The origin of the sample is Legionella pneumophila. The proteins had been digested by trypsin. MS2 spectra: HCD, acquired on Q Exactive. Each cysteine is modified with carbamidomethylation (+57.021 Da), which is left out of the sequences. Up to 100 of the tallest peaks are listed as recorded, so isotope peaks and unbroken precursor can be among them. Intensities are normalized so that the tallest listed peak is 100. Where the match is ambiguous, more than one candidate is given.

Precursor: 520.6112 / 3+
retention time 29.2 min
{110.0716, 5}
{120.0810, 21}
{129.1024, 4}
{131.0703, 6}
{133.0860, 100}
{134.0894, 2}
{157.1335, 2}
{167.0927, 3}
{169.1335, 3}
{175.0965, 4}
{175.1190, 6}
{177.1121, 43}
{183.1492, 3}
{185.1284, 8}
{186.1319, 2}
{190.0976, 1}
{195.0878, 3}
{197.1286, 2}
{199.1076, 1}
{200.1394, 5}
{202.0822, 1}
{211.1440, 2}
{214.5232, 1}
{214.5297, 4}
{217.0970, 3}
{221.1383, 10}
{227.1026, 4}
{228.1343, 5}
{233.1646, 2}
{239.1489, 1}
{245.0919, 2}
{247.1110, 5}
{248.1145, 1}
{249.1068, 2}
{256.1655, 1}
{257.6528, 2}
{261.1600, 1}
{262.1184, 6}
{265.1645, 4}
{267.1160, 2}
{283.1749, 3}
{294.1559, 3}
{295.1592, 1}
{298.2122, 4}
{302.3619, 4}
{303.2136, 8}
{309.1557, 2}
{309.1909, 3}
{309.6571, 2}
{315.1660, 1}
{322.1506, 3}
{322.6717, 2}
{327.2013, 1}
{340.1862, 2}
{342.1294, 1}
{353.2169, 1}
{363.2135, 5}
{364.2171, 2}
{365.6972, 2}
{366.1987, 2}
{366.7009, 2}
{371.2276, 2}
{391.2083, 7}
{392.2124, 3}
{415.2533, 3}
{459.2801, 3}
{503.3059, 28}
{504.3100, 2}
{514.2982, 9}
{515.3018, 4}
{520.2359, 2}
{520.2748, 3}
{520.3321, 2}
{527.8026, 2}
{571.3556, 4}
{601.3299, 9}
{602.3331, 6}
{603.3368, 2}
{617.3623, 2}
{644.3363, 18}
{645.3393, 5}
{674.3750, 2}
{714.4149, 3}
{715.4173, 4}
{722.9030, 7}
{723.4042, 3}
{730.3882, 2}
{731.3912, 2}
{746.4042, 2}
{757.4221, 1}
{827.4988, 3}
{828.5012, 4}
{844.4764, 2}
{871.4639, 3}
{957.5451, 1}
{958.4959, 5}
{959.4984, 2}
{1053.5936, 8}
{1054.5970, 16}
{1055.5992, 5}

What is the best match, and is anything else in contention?
FNLNLSNIPEDKR
Probability: 99%

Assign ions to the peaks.
175.1190 (y1) | 303.2136 (y2) | 644.3363 (y5) | 322.6717 (y5++) | 757.4221 (y6) | 871.4639 (y7) | 958.4959 (y8) | 262.1184 (b2) | 245.0919 (b2-NH3) | 120.0810 (imm F) | 645.3393 (y5 M+1) | 959.4984 (y8 M+1)

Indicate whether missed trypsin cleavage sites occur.
Number missed: 1, directly after K12.

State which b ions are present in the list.
b2.